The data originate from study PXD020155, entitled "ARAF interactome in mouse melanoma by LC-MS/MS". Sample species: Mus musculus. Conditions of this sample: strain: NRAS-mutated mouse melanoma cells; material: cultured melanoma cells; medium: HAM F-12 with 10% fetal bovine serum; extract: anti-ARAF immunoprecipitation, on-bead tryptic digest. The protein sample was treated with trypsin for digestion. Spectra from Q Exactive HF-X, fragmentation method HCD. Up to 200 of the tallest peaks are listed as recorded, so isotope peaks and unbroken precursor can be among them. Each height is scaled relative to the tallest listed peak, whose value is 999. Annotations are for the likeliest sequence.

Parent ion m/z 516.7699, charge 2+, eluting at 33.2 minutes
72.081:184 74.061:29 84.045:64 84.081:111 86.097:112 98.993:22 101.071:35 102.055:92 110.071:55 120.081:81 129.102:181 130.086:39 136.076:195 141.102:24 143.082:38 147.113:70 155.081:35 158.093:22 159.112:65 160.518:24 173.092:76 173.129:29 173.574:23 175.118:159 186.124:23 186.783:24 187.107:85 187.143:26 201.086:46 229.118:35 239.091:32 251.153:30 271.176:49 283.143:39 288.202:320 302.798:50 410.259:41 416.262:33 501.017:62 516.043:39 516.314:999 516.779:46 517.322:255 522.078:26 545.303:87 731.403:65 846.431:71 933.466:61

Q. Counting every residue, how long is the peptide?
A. 9 residues long.

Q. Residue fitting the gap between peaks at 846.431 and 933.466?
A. The observed gap, 87.035, agrees with the residue mass of serine (S), 87.032.

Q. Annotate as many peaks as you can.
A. 175.118 = y1 +R, 288.202 = y2 +L, 416.262 = y3 +Q, 545.303 = y4 +E, 731.403 = y6 +SV, 846.431 = y7 +D, 933.466 = y8 +S, 187.107 = b2 +VS, 158.093 = y1-NH3, 271.176 = y2-NH3, 159.112 = a2, 229.118 = int(VE), 72.081 = imm(V), 84.045 = imm(E-H2O), 86.097 = imm(L/I), 101.071 = imm(Q), 102.055 = imm(E)

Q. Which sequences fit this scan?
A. VSDSVEQLR
Est. probability: 99%

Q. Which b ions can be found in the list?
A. b2.

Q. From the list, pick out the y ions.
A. y1, y2, y3, y4, y6, y7 and y8.

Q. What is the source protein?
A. Mitochondrial import receptor subunit TOM34 (Tomm34, Q9CYG7), residues 5 to 13.

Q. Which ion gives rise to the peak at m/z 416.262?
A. Assignment for m/z 416.262: y3, i.e. the last 3 residues (QLR), charge 1+.